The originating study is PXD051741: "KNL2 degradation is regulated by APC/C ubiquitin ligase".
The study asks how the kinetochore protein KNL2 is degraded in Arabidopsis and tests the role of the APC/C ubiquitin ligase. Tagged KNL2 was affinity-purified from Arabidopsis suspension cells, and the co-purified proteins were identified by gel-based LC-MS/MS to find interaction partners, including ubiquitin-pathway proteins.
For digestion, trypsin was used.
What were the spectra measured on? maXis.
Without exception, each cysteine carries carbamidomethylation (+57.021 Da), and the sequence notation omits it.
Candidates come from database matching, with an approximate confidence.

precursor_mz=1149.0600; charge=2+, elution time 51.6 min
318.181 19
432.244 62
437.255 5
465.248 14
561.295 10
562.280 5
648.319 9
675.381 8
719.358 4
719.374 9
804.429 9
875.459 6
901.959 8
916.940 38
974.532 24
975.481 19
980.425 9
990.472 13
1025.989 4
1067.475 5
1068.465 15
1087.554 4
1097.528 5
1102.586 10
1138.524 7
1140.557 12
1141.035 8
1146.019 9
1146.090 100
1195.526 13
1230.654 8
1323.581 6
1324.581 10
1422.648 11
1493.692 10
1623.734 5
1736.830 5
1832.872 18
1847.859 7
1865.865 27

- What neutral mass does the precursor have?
  A neutral mass of 2296.105 Da follows from (m/z − 1.00728) × 2.

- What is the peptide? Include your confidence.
  FVAFPIEAVQQSNM(+15.99)ASEPTSK
Certainty: secure

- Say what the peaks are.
  432.244	y4
561.295	y5 +E
648.319	y6 +S
719.358	y7 +A
980.425	y9 +NM(+15.99)
1067.475	y10 +S
1195.526	y11 +Q
1323.581	y12 +Q
1422.648	y13 +V
1493.692	y14 +A
1832.872	y17 +PIE
916.940	y17²⁺
990.472	y18²⁺ +F
1025.989	y19²⁺ +A
318.181	b3 +FVA
465.248	b4 +F
675.381	b6 +PI
804.429	b7 +E
875.459	b8 +A
974.532	b9 +V
1102.586	b10 +Q
1230.654	b11 +Q
1736.830	b16
1865.865	b17 +E
1847.859	b17-H2O
437.255	a4
1140.557	precursor-NH3²⁺